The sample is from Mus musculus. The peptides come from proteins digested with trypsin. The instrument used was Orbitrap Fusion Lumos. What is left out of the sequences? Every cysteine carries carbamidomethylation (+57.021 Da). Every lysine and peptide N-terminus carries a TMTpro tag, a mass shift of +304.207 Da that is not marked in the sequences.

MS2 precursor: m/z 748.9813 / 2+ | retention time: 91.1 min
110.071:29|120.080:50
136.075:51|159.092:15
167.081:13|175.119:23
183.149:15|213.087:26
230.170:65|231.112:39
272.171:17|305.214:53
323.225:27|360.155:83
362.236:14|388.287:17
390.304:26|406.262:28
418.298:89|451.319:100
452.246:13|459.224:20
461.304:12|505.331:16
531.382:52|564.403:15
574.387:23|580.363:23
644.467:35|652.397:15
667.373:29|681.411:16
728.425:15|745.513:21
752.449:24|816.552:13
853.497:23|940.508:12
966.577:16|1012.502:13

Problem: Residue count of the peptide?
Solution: 8 amino acid residues.

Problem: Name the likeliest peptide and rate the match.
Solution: LLLTATEK
Certainty: 99%
Competing matches: none found

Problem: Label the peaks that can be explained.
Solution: cleaved tag 305.214, a1 390.304, b1 418.298, y1 451.319, b2 531.382, y2 580.363, b3 644.467, y3 681.411, b4 745.513, y4 752.449, b5 816.552, y5 853.497, y6 966.577

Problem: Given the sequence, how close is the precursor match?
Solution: Using the theoretical m/z of 748.9808, one obtains an error of +0.6 ppm.